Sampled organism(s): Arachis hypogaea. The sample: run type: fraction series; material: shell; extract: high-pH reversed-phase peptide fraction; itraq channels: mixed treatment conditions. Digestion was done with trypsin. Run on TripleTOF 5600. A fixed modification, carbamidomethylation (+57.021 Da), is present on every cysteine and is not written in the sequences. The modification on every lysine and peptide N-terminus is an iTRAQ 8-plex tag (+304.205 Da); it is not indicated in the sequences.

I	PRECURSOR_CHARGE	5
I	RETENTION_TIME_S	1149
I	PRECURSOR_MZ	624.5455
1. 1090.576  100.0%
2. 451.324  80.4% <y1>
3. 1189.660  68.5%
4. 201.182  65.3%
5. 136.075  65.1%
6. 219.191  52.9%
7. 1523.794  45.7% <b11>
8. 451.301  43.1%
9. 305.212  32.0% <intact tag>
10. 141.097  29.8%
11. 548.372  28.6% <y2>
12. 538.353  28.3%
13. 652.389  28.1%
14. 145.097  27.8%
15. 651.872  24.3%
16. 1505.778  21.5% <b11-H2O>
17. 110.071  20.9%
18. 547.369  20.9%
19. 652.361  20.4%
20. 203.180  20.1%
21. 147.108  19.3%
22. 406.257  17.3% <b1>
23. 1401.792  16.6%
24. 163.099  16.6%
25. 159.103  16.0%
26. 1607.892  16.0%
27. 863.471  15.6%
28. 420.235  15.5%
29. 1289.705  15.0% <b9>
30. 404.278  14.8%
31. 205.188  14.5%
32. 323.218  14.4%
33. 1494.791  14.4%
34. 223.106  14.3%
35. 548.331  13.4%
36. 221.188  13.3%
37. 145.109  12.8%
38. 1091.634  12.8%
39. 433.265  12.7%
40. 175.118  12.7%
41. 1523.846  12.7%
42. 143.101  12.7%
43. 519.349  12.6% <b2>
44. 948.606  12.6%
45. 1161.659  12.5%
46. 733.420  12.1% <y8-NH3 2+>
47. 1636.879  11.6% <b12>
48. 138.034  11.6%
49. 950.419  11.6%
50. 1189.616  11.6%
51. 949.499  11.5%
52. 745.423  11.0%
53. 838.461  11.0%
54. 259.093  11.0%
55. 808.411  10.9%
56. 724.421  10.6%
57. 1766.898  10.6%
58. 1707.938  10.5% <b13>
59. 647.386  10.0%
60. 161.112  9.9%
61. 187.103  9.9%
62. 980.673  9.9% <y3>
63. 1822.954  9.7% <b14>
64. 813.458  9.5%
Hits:
#1 TLVDGDRVEFSIADNSDKPK (prob. 99%)
PTMs: only the fixed ones
Chemical formula: C115[13C]21H224N35[15N]3O44
Calculated monoisotopic mass: 3117.7074 Da
Error: -5.2 ppm
Bond coverage: 10 of 19
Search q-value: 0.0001
Organism: Arachis hypogaea
Neutral mass: 3117.691 Da